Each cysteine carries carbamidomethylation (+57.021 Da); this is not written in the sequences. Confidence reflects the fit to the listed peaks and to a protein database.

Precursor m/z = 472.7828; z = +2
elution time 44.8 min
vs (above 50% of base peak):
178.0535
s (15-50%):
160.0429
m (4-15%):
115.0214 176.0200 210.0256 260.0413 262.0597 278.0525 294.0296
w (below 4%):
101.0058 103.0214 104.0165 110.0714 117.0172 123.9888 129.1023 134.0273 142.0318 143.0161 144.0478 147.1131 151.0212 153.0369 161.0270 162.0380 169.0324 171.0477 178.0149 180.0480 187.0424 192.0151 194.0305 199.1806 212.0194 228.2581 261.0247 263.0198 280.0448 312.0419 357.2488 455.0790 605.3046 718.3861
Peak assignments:
y1 +K	147.1131
y5	605.3046
y6 +L	718.3861
y1-H2O	129.1023
a2	199.1806
immonium H	110.0714
Candidate: ILLHSSFK (0.90)
PTMs: none | Calculated monoisotopic mass: 943.5491 Da | Error: +2.1 ppm | Explained intensity: 3% | Cleavages seen: 3 of 7 | Observed mass: 943.551 Da

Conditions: This sample is of Temnothorax nylanderi origin. Haemolymph in ammonium bicarbonate, reduced (DTT), alkylated (iodoacetamide), LysC/trypsin digested, C18 StageTip; nanoLC 50 cm C18, 90 min gradient, Orbitrap Exploris 480 Top20 DDA with HCD. Digest: trypsin. Fragmentation was done with HCD.